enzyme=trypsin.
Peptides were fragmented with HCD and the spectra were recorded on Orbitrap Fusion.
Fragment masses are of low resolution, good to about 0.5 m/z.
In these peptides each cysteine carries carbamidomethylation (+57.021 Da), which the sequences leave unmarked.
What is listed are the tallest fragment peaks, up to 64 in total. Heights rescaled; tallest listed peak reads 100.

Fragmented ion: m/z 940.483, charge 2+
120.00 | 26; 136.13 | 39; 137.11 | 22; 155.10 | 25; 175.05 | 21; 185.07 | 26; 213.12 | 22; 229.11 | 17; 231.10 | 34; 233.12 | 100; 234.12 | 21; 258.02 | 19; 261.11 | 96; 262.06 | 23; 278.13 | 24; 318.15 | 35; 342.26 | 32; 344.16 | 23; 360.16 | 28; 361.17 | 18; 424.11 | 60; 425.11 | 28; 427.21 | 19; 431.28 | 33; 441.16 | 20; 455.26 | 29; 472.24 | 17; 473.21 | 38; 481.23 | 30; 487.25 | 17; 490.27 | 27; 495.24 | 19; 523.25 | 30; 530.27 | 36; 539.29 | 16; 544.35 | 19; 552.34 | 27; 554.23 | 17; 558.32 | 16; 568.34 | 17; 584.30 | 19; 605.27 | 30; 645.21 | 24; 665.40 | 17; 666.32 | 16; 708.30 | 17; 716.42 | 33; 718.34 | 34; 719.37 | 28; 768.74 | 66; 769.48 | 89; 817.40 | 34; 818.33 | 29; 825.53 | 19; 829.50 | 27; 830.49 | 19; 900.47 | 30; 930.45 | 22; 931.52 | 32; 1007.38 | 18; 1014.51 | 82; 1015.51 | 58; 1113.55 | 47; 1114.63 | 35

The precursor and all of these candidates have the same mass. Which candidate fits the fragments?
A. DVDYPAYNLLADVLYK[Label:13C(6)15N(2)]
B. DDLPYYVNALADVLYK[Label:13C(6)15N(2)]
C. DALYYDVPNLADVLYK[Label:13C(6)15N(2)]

DDLPYYVNALADVLYK[Label:13C(6)15N(2)] (B). b and y ions that find a matching peak: 8 for A, 15 for B and 8 for C.

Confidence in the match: 0.99
Annotation: 136.13 (imm Y); 155.10 (y1); 231.10 (b2); 318.15 (y2); 344.16 (b3); 431.28 (y3); 441.16 (b4); 530.27 (y4); 645.21 (y5); 716.42 (y6); 768.74 (y13++); 825.53 (y14++); 829.50 (y7); 900.47 (y8); 931.52 (precursor-H2O++); 1014.51 (y9); 1015.51 (y9 M+1); 1113.55 (y10); 1114.63 (y10 M+1)